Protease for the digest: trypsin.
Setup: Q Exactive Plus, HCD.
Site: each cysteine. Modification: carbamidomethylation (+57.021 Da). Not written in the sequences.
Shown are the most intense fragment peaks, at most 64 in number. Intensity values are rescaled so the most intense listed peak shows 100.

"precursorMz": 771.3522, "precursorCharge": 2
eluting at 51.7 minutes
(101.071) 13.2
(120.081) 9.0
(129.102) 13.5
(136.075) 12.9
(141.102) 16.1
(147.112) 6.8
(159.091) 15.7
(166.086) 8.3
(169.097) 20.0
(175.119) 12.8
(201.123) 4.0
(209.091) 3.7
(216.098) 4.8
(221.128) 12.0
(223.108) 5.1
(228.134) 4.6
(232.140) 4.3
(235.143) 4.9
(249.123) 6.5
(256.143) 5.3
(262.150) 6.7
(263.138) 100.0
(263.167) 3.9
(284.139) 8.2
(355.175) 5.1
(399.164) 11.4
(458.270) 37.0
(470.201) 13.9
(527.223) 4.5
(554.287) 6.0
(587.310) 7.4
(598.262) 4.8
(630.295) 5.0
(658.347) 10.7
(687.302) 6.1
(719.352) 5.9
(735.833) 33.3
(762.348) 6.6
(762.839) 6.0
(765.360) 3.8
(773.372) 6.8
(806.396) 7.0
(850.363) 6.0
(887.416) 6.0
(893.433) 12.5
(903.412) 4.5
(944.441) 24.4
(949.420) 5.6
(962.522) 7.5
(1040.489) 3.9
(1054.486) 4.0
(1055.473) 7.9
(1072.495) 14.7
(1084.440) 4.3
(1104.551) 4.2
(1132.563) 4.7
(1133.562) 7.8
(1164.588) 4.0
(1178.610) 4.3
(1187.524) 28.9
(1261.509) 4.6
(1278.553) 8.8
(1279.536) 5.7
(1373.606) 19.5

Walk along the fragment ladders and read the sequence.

With m/z 771.3522 and charge 2+, the precursor has a neutral mass of 1540.690 Da.

In the y series, reading runs from the C-terminus and begins at water plus a proton (19.018):
y1 175.119: +156.101 = R
y2 262.150: +87.031 = S
y4 458.270: +196.120 = possibly P + V (order not shown)
y5 587.310: +129.040 = E
y6 658.347: +71.037 = A
y7 773.372: +115.025 = D
y8 887.416: +114.044 = N
y9 944.441: +57.025 = G
y10 1072.495: +128.054 = Q
y11 1187.524: +115.029 = D
y12 1373.606: +186.082 = W
Delta mass, final y ion to intact peptide (MH+): 168.09 = possibly A + P (order not shown)

In the b series, reading runs from the N-terminus and begins at a proton (1.007):
b2 169.097: +168.090 = possibly A + P (order not shown)
b3 355.175: +186.078 = W
b4 470.201: +115.026 = D
b5 598.262: +128.061 = Q
b? 1084.440: +486.178 = unidentified residues

Together the steps give [gap 168.090]WDQGNDAE[gap 196.120]SR, with each open stretch written as its mass.

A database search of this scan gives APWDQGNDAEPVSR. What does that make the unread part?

AP weighs 168.090, for the gap of 168.090.
PV weighs 196.121, for the gap of 196.120.
Whole peptide: calculated 1540.691 Da, measured 1540.690.

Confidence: almost certain, 99%
Peak assignments:
  175.119 y1 +R
  262.150 y2 +S
  458.270 y4 +PV
  587.310 y5 +E
  658.347 y6 +A
  773.372 y7 +D
  887.416 y8 +N
  944.441 y9 +G
  1072.495 y10 +Q
  1187.524 y11 +D
  1373.606 y12 +W
  687.302 y12 2+
  735.833 y13 2+ +P
  169.097 b2 +AP
  355.175 b3 +W
  470.201 b4 +D
  598.262 b5 +Q
  1084.440 b10
  1054.486 y10-H2O
  1055.473 y10-NH3
  141.102 a2
  762.348 precursor-H2O 2+
  762.839 precursor-NH3 2+
  256.143 int. PW-CO
  284.139 int. PW
  399.164 int. PWD
  527.223 int. PWDQ
  101.071 immonium Q
  159.091 immonium W